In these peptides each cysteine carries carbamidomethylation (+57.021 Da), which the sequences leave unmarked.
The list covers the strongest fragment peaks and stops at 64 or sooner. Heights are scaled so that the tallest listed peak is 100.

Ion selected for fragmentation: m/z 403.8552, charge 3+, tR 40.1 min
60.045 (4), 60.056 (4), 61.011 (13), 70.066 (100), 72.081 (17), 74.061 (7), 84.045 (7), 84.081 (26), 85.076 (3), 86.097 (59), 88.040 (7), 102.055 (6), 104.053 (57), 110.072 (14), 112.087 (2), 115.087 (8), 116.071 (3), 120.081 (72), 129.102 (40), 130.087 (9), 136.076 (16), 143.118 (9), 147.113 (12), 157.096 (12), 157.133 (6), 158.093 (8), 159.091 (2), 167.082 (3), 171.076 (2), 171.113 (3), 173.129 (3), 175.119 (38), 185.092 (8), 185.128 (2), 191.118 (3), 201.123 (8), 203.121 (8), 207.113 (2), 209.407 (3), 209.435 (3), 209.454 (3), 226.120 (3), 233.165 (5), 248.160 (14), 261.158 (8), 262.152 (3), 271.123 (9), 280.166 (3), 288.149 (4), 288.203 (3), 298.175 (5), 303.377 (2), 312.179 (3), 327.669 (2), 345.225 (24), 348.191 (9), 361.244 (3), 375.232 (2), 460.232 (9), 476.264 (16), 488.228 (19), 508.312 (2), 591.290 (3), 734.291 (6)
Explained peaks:
86.10  Imm-L/I
104.05  Imm-M
175.12  y(1)+
345.23  y(3)+
488.23  b(4)+
476.26  y(4)+
271.12  b(2)-NH3+
460.23  a(4)+
158.09  y(1)-NH3+
88.04  Imm-D
84.05  Imm-E-H2O
734.29  b(6)+
102.06  Imm-E
288.15  b(2)+
288.20  y(2)+
591.29  y(5)+
112.09  Imm-R-NH3
Possible identities:
#1 MRAEMDMGLR (prob. 99%)
Elemental formula: C47H84N16O15S3
Theoretical neutral mass: 1208.5464 Da
Error: -2.2 ppm
Explained intensity: 36%
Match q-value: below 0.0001
Protein match: hexokinase (HK1, A0ABI7Y7U3)
Protein positions: 630-639
Organism: Felis catus
Neutral mass: 1208.544 Da

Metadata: Biological source: Felis catus. The sample: material: brain tissue; health: healthy. Proteins were proteolysed with trypsin. Note that the data were acquired on Q Exactive HF with HCD fragmentation.